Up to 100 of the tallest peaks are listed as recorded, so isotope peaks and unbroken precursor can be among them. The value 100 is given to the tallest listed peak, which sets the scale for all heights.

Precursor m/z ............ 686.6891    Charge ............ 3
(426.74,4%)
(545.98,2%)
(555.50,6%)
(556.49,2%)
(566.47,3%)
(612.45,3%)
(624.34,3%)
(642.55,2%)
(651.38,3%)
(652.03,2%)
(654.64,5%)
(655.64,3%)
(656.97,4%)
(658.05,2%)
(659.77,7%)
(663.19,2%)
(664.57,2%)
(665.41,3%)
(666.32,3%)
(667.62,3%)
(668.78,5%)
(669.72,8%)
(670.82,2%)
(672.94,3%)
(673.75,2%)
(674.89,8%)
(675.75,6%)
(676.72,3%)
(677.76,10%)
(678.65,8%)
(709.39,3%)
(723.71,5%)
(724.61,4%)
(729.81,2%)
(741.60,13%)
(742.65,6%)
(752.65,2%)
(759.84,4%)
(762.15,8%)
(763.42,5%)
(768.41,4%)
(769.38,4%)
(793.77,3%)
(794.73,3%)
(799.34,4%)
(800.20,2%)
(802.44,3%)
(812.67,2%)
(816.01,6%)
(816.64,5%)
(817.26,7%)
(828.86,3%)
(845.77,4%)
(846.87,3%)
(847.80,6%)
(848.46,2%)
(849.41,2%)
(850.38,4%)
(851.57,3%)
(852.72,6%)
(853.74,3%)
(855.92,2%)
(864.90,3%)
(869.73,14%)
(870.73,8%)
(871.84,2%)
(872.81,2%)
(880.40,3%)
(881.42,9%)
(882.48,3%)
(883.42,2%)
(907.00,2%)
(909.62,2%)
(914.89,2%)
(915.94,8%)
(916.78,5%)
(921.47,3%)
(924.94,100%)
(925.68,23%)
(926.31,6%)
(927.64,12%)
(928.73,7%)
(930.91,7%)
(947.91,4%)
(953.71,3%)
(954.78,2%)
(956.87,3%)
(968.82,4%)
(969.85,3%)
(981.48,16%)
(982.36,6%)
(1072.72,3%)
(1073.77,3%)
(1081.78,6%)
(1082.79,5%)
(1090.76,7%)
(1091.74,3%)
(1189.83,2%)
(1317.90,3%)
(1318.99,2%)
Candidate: PLSENTVADYVQSVSHLAK
Chance of being right: 0.99
Lower-ranked matches: nothing close
Mods: none; Molecular formula: C90H144N24O31; Calculated mass: 2057.0429 Da; Precursor mass error: +1.2 ppm; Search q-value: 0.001; Observed mass: 2057.045 Da; Order taken from the database: E4-T6, V7-A8, Q12-V14, S15-K19
Fragment matches:
555.50 → y5
556.49 → y5 M+1
642.55 → b6
741.60 → y7 or b7
812.67 → b8
869.73 → y8
870.73 → y8 M+1
881.42 → y16++
915.94 → y17-H2O++ or y17-NH3++
924.94 → y17++
927.64 → b9
928.73 → b9 M+1
968.82 → y9
969.85 → y9 M+1
981.48 → y18++
1090.76 → b10
1091.74 → b10 M+1
1189.83 → b11

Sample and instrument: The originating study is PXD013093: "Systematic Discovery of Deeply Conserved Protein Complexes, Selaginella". Material from Selaginella moellendorffii was analysed. Conditions of this sample: run type: fraction series; material: green tissue; extract: native protein extract, size exclusion chromatography; fraction: SEC fraction 23. The digestion used trypsin. The experiment used Orbitrap Fusion Lumos as its mass spectrometer. Low-resolution MS/MS; allow 0.5 m/z on fragment masses.